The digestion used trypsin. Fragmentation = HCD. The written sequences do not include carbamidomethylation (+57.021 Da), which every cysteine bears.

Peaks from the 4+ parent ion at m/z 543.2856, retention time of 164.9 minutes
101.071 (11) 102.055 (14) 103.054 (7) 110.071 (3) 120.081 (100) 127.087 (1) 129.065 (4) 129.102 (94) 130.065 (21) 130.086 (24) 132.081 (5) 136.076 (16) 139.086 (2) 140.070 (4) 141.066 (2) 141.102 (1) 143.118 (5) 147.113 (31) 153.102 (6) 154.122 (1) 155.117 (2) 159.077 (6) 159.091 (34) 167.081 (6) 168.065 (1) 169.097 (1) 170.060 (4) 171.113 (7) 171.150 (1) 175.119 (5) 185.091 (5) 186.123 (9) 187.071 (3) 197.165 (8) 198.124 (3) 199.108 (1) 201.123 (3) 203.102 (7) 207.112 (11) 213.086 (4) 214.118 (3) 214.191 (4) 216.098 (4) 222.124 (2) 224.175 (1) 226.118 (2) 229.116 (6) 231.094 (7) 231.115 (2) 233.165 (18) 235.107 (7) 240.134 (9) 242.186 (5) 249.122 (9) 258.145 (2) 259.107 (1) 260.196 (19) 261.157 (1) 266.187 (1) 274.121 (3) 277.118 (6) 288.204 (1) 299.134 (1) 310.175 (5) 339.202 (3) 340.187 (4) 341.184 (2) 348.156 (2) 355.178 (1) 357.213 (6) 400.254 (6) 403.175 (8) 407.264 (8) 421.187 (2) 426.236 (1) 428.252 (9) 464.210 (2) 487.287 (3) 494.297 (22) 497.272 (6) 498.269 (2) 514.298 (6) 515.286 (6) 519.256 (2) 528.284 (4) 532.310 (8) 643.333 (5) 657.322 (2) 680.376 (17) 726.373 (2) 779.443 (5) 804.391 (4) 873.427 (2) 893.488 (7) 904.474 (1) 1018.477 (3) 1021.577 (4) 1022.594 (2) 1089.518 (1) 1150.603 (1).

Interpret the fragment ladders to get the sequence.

Since the precursor at m/z 543.2856 has charge 4+, its neutral mass is 2169.113 Da.

y series, reading in from the C-terminus, initial value water plus a proton (19.018):
y1 147.113: +128.095 = K
y2 260.196: +113.083 = L/I
y3 407.264: +147.068 = F
y4 494.297: +87.033 = S
y5 680.376: +186.079 = W
y6 779.443: +99.067 = V
y7 893.488: +114.045 = N
y8 1021.577: +128.089 = K
Whole peptide (MH+) minus the last y ion: 1148.54 = an unread stretch

b ladder, starting at 1.007 for a proton, read from the N-terminus:
b2 242.186: +241.179 = a gap that fits K + L/I (order open)
b3 357.213: +115.027 = D
b4 428.252: +71.039 = A
b5 515.286: +87.034 = S
b6 643.333: +128.047 = Q
b8 873.427: +230.094 = a gap that fits E + T, or M + V (order open)

The complement of y 1021.577 lies 276.12 from b 873.427: a gap that fits E + F (order open)

Result: <gap 241.179>DASQ<gap 230.094><gap 276.12>KNVWSFLK, incomplete where a mass is shown. Mass does not tell L from I, so L stands for either.

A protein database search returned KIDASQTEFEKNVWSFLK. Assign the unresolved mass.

Gap 241.179 -> KI (241.179)
Gap 230.094 -> TE (230.090)
Gap 276.12 -> FE (276.111)
Calculated mass 2169.111 Da; observed 2169.113 Da.

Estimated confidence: very high, 99%
Matched peaks: imm(Q) at 101.071 | imm(E) at 102.055 | imm(F) at 120.081 | y1-H2O at 129.102 | y1-NH3 at 130.086 | AS-H2O internal at 141.066 | y1 at 147.113 | AS internal at 159.077 | imm(W) at 159.091 | NV-CO internal at 186.123 | DA internal at 187.071 | ID-CO internal at 201.123 | SF-CO internal at 207.112 | NV internal at 214.118 | a2 at 214.191 | SQ internal at 216.098 | b2-H2O at 224.175 | ID internal at 229.116 | FL-CO internal at 233.165 | SF internal at 235.107 | b2 at 242.186 | EF-CO internal at 249.122 | b5^2 at 258.145 | EF-H2O internal at 259.107 | y2 at 260.196 | FL internal at 261.157 | EF internal at 277.118 | b3-H2O at 339.202 | b3-NH3 at 340.187 | b3 at 357.213 | a4 at 400.254 | WSF-H2O internal at 403.175 | y3 at 407.264 | WSF internal at 421.187 | b4 at 428.252 | a5 at 487.287 | y4 at 494.297 | b5-H2O at 497.272 | b5 at 515.286 | FEKN internal at 519.256 | b6 at 643.333 | y5 at 680.376 | b7-H2O at 726.373 | y6 at 779.443 | b8 at 873.427 | y7 at 893.488 | y8 at 1021.577